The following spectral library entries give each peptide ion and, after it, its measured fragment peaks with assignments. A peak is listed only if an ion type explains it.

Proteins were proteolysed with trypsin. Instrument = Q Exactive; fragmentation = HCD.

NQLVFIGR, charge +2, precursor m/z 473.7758
72.081 40 Imm-V
84.045 9 Imm-Q-NH3
86.097 100 Imm-L/I
87.056 18 a1
101.071 5 Imm-Q
120.081 19 Imm-F
158.092 5 y1-NH3
175.119 23 y1
185.164 10 internal-LV-CO
213.160 7 internal-LV
215.116 4 a2
226.082 20 b2-NH3
232.140 10 y2
243.108 38 b2
339.166 5 b3-NH3
345.222 8 y3
356.191 18 b3
492.292 35 y4
591.360 42 y5
704.444 42 y6
Probability correct: 99%

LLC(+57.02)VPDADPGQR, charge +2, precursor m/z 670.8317
101.071 18 Imm-Q
133.043 24 Imm-C(cam)
175.119 24 y1
199.180 18 a2
227.175 18 b2
387.206 52 b3
428.203 11 y8++
457.251 82 y4
643.313 12 y6
855.394 100 y8
1114.490 10 y10
Probability correct: 95%

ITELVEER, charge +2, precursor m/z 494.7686
72.081 18 Imm-V
74.061 6 Imm-T
84.045 5 Imm-E-H2O
86.097 100 Imm-L/I
102.055 7 Imm-E
158.092 2 y1-NH3
175.119 10 y1
185.165 7 internal-LV-CO
187.144 18 a2
197.128 10 b2-H2O
201.123 8 internal-VE-CO
203.102 4 internal-TE-CO
213.159 4 internal-LV
215.139 10 b2
229.118 8 internal-VE
231.097 2 internal-TE
304.161 6 y2
326.170 5 b3-H2O
344.182 2 b3
433.202 6 y3
532.272 11 y4
645.354 14 y5
774.398 23 y6
875.440 14 y7
Probability correct: 99%

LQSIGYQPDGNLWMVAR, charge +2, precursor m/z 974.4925
329.181 17 b3
345.224 5 y3
349.150 5 internal-GYQ
424.255 8 b4-H2O
476.266 7 y4
644.338 6 b6-H2O
662.347 10 b6
772.404 4 b7-H2O
790.413 5 b7
946.493 14 y8
1061.518 5 y9
1158.571 100 y10
1269.605 7 b12-NH3
1286.632 24 b12
1449.692 11 y12
1506.714 34 y13
1619.796 5 y14
1706.832 10 y15
Probability correct: 99%

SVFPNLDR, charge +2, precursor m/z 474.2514
70.066 26 Imm-P
72.081 28 Imm-V
86.097 62 Imm-L/I
87.056 5 Imm-N
88.040 3 Imm-D
120.081 100 Imm-F
158.092 2 y1-NH3
159.113 90 a2
175.119 23 y1
187.107 58 b2
212.103 3 internal-PN
217.133 4 internal-FP-CO
245.128 4 internal-FP
299.152 4 y5-NH3++
307.666 53 y5++
334.175 2 b3
381.199 33 y6++
403.229 4 y3
500.242 3 y4-NH3
517.272 16 y4
614.325 89 y5
744.367 2 y6-NH3
761.392 44 y6
Probability correct: 99%

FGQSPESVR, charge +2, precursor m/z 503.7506
70.066 13 Imm-P
72.081 9 Imm-V
84.045 20 Imm-E-H2O
101.071 40 Imm-Q
102.055 4 Imm-E
120.081 100 Imm-F
157.097 3 internal-SP-CO
158.092 3 y1-NH3
175.119 19 y1
177.102 9 a2
185.091 2 internal-SP
186.086 6 internal-GQ
188.103 3 internal-QS-CO
198.087 3 internal-QS-H2O
205.097 16 b2
216.097 7 internal-QS
255.109 2 internal-GQS-H2O
273.118 7 internal-GQS
294.160 14 y5++
305.158 3 a3
314.134 2 internal-SPE
333.155 16 b3
361.217 9 y3
392.699 15 y7-H2O++
402.175 3 b4-H2O
420.185 8 b4
490.262 4 y4
494.748 4 parent-H2O++
587.313 73 y5
674.345 55 y6
785.383 3 y7-NH3
802.398 9 y7
842.397 8 y8-NH3
859.418 20 y8
Probability correct: 99%